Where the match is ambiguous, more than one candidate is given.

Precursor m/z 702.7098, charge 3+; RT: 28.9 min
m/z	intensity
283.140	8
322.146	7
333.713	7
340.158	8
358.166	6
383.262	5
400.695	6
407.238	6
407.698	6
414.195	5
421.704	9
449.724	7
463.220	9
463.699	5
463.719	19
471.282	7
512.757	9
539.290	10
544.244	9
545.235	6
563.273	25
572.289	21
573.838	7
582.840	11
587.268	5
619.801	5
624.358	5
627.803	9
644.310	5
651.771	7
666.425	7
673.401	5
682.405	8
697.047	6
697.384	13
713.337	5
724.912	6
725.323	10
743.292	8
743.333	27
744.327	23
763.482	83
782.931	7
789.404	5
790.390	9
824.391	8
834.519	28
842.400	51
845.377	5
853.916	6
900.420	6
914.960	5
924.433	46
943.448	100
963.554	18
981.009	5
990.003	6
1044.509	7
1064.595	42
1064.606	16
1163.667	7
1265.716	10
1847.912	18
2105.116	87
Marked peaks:
666.43: y6+
333.71: y6++
763.48: y7+
834.52: y8+
963.55: y9+
1064.61: y10+
1163.67: y11+
682.41: y13++
544.24: b6+
743.33: b9+
842.40: b10+
421.70: b10++
943.45: b11+
572.29: b13++
573.84: y11-NH3++
624.36: y12-NH3++
673.40: y13-H2O++
981.01: y20-NH3++
725.32: b9-H2O+
824.39: b10-H2O+
463.22: b11-H2O++
463.72: b11-NH3++
512.76: b12-H2O++
563.27: b13-H2O++
627.80: b14-H2O++
914.96: b20-H2O++
697.05: precursor-NH3+++
383.26: internal-GVLL
407.24: internal-HGVL
697.38: precursor-NH3+++ isotope
Putative peptide: AGDGKDAGAVTVTEAPHGVLLK
Confidence: very likely, 90%
Not ruled out: none
Modifications: none; Calculated mass: 2105.1117 Da; Explained intensity: 57%; Bond coverage: 9 of 21; From protein: Superoxide dismutase [Cu-Zn] (sodC, P20379); Location: 33-54; Observed mass: 2105.108 Da

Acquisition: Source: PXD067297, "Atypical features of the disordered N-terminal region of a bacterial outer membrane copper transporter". Origin (species): Caulobacter vibrioides NA1000. Recorded for this sample: strain: NA1000; medium: PYE. Proteolysis: trypsin. Instrument: timsTOF Pro.